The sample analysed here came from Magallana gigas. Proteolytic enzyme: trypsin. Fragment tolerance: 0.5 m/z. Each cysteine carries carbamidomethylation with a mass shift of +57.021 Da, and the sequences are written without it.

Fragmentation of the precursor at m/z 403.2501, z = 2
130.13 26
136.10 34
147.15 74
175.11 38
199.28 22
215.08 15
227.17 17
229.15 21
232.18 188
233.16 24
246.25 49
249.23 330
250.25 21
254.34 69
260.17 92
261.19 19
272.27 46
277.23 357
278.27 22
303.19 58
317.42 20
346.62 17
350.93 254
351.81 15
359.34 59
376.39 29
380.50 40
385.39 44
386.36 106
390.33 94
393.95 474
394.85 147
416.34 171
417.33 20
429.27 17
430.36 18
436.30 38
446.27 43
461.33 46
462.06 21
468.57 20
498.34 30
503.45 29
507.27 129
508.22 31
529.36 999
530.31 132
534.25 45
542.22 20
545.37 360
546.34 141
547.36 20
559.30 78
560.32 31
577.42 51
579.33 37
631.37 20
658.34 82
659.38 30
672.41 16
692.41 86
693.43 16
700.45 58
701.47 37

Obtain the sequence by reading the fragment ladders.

The precursor, m/z 403.2501 with charge state 2+, has neutral mass 804.486 Da.

y-ion ladder, read starting at the C-terminus, from H2O plus a proton (19.018):
y1 175.11: +156.09 = R
y2 232.18: +57.07 = G
y3 303.19: +71.01 = A
y4 416.34: +113.15 = L/I
y5 529.36: +113.02 = L/I
Last y ion to MH+: 276.13 = possibly E + F, or E + M(+15.99), or L/I + Y

Reading the b ions from the N-terminus, with a proton (1.007) as the start:
b2 277.23: +276.22 = possibly E + F, or E + M(+15.99), or L/I + Y
b3 390.33: +113.10 = L/I
b4 503.45: +113.12 = L/I
Remaining mass between the last b ion and MH+ - H2O: 284.03 = possibly F + H, or H + M(+15.99), or K/Q + R

Sequence with mass gaps: {276.22}LLAGR. L = Leu or Ile.

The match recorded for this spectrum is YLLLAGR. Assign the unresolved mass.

276.22 Da is YL, whose residues add up to 276.147.
Peptide mass: 804.486 Da (calculated).

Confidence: firm, 99%
Ion assignments:
ion	m/z
y1+	175.11
y2+	232.18
a2+	249.23
b2-NH3+	260.17
b2+	277.23
y3+	303.19
b3+	390.33
p-H2O++	393.95
y4+	416.34
y4+ iso1	417.33
b4+	503.45
y5+	529.36
y5+ iso1	530.31